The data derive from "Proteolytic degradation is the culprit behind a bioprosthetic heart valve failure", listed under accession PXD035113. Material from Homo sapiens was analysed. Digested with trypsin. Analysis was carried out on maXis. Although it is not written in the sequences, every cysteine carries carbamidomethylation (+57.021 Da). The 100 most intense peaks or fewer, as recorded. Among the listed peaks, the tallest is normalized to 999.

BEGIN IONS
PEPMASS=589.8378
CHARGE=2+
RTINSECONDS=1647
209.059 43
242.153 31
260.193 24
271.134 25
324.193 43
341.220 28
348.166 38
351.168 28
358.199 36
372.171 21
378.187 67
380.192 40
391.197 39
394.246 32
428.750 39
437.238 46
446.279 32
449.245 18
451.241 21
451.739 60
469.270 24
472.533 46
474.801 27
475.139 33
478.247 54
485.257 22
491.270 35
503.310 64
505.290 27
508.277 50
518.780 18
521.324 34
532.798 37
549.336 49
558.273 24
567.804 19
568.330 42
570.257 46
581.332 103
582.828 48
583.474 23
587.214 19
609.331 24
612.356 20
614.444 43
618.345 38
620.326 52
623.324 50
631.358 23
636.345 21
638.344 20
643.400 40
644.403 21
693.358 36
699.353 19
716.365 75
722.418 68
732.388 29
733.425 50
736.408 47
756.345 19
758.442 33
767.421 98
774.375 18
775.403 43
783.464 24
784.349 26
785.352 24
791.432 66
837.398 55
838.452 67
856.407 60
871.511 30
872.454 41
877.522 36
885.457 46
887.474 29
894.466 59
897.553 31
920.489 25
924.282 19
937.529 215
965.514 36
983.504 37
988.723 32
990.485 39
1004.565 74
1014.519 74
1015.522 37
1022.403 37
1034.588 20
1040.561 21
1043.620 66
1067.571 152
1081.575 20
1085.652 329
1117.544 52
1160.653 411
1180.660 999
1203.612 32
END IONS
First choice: QLVAHSPWLK (98%)
Mods: none | Cleavages seen: 6 of 9 | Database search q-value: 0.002 | Residues whose order the peaks leave open: Q1-L2, H5-S6, L9-K10
Annotation: 937.529 -> y8, 581.332 -> precursor-17^2, 767.421 -> y6, 716.365 -> b7-17, 838.452 -> y7, 451.739 -> b8-17^2, 508.277 -> b9-17^2, 324.193 -> b3-17, 618.345 -> b6-18, 358.199 -> b7-18^2, 446.279 -> y3, 394.246 -> b4-18, 242.153 -> b2, 341.220 -> b3, 920.489 -> y8-17, 260.193 -> y2, 469.270 -> y8^2, 451.241 -> b8-18^2, 636.345 -> b6, 612.356 -> y5-18